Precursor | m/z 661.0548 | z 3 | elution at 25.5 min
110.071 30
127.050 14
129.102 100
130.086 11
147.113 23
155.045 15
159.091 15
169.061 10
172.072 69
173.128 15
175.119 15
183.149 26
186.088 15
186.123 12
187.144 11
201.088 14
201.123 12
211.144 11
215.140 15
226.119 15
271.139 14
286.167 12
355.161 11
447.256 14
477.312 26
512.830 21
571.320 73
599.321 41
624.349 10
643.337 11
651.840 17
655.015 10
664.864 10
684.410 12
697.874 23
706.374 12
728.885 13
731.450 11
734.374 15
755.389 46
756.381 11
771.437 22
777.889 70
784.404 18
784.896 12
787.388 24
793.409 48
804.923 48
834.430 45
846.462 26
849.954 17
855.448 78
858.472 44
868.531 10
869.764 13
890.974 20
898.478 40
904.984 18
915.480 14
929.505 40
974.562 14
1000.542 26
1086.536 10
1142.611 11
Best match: IVRIKEEIAASSLPEAVR
Confidence: 90%
Modifications: none
Calculated mass: 1980.1368 Da
Precursor mass error: +2.9 ppm
Share of listed intensity explained: 17%
Bonds covered: 8 of 17
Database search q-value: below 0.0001
From protein: Uncharacterized protein (Amuc_1409, B2UKV9)
Protein's organism: Akkermansia muciniphila
Neutral mass: 1980.143 Da
Ions assigned: y1 at 175.119; y5 at 571.320; y5^2 at 286.167; y6 at 684.410; y7 at 771.437; y8 at 858.472; y9 at 929.505; y10 at 1000.542; b7 at 868.531

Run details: Sample from Akkermansia muciniphila ATCC BAA-835. Conditions of this sample: strain: MucT (ATCC BAA-835); material: cells; medium: basal medium; treatment: vehicle control; time: 21 h. Peptides were generated by digestion with trypsin. Spectra were acquired by HCD fragmentation; the instrument was Orbitrap Exploris 480.